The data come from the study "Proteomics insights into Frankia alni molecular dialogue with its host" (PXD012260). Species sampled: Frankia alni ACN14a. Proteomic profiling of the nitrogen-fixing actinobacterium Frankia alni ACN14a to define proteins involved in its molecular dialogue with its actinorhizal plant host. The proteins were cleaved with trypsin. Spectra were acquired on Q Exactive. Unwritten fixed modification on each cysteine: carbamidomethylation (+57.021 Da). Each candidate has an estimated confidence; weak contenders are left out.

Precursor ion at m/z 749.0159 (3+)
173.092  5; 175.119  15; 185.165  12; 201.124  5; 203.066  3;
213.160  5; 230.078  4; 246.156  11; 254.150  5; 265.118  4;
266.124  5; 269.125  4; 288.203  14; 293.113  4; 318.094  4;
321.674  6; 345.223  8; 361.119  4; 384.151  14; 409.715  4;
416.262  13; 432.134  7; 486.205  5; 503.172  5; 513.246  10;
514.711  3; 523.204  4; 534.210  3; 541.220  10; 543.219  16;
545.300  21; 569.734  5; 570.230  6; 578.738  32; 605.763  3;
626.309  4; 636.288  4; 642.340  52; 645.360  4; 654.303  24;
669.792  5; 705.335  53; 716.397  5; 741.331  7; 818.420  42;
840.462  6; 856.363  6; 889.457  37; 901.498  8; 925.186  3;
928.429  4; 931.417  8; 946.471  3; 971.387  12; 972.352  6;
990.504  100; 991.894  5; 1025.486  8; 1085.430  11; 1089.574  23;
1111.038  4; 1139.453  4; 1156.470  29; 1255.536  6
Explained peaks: 990.504: y(9), 705.335: y(6), 818.420: y(7), 889.457: y(8), 578.738: b(12)++, 1156.470: b(12), 654.303: b(7), 1089.574: y(10), 545.300: y(5), 543.219: b(11)++, 175.119: y(1), 416.262: y(4), 971.387: b(10), 1085.430: b(11), 246.156: y(2), 541.220: b(6), 345.223: y(3), 741.331: b(8), 432.134: internal SDDN, 1255.536: b(13), 570.230: b(12)-NH3++, 856.363: b(9), 569.734: b(12)-H2O++, 173.092: internal TA, 669.792: b(14)-H2O++, 266.124: b(3), 201.124: internal IS, 523.204: b(6)-H2O, 230.078: internal DN, 626.309: a(7), 318.094: internal SDD, 361.119: internal CEA, 409.715: y(7)++, 636.288: b(7)-H2O, 203.066: internal SD, 534.210: b(11)-H2O++
Top hit: AGHGSMISDDNAVTALCEAVAR
Posterior probability: 0.99
Modifications: only the fixed ones | Molecular formula: C90H149N29O34S2 | Calculated monoisotopic mass: 2244.0263 Da | Matched intensity: 72% | Bonds covered: 17 of 21 | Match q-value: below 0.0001 | Protein's organism: Frankia alni | Order not fixed by the main ion series: A1-H3, G4-M6